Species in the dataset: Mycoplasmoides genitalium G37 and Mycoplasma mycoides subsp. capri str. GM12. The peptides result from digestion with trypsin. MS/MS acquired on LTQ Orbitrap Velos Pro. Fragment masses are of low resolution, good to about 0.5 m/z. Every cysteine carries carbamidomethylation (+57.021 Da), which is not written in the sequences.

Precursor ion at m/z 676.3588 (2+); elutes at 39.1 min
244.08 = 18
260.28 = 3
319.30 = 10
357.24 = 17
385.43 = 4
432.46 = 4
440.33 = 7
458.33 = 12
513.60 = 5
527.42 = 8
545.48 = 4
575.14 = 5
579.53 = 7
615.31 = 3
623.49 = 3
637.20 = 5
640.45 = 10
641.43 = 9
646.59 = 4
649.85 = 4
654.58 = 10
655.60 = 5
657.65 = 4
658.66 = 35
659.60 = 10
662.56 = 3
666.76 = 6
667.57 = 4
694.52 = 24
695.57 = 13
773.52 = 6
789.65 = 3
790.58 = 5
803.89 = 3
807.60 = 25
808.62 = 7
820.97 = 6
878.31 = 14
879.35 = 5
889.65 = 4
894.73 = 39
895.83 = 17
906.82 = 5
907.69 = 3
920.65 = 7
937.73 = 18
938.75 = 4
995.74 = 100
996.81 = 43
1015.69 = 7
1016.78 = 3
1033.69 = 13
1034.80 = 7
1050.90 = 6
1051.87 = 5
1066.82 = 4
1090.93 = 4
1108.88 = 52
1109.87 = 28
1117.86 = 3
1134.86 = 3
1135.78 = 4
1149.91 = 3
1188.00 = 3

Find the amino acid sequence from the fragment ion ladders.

The precursor at m/z 676.3588 with charge 2+ has a neutral mass of 1350.703 Da.

y ladder, starting at 19.018 for water plus a proton, read from the C-terminus:
y ion 319.30: +300.28 = a gap consistent with H + Y, or N + W
y ion 432.46: +113.16 = L/I
y ion 579.53: +147.07 = F
y ion 694.52: +114.99 = D
y ion 807.60: +113.08 = L/I
y ion 894.73: +87.13 = S
y ion 995.74: +101.01 = T
y ion 1108.88: +113.14 = L/I
Taking the last y ion from MH+ leaves 242.83 = a gap consistent with D + K/Q, or E + N, or G + W, or R + S

We read the b series from the N-terminus, starting from a proton (1.007):
b2 244.08: +243.07 = a gap consistent with D + K/Q, or E + N, or G + W, or R + S
b3 357.24: +113.16 = L/I
b4 458.33: +101.09 = T
b5 545.48: +87.15 = S
b6 658.66: +113.18 = L/I
b7 773.52: +114.86 = D
b8 920.65: +147.13 = F
b9 1033.69: +113.04 = L/I
b10 1134.86: +101.17 = T
Gap between the last b ion and the whole peptide (MH+, less water): 198.84 = a gap consistent with A + K/Q

These steps get as far as [gap 243.07]LTSLDFLT[gap 198.84], leaving the gaps open. L stands for leucine or isoleucine, which have the same mass.

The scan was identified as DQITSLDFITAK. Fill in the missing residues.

243.07 Da is DQ, whose residues add up to 243.086.
198.84 Da is AK, whose residues add up to 199.132.
The whole peptide comes to 1350.703 Da, against 1350.703 measured.

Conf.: near certain
Labelled peaks: 319.30 [y3]; 432.46 [y4]; 579.53 [y5]; 694.52 [y6]; 807.60 [y7]; 894.73 [y8]; 995.74 [y9]; 1108.88 [y10]; 244.08 [b2]; 357.24 [b3]; 458.33 [b4]; 545.48 [b5]; 658.66 [b6]; 773.52 [b7]; 920.65 [b8]; 1033.69 [b9]; 1134.86 [b10]; 789.65 [y7-H2O]; 790.58 [y7-NH3]; 440.33 [b4-H2O]; 527.42 [b5-H2O]; 640.45 [b6-H2O]; 1015.69 [b9-H2O]; 659.60 [b6 isotope]; 695.57 [y6 isotope]; 808.62 [y7 isotope]; 895.83 [y8 isotope]; 996.81 [y9 isotope]; 1034.80 [b9 isotope]; 1109.87 [y10 isotope]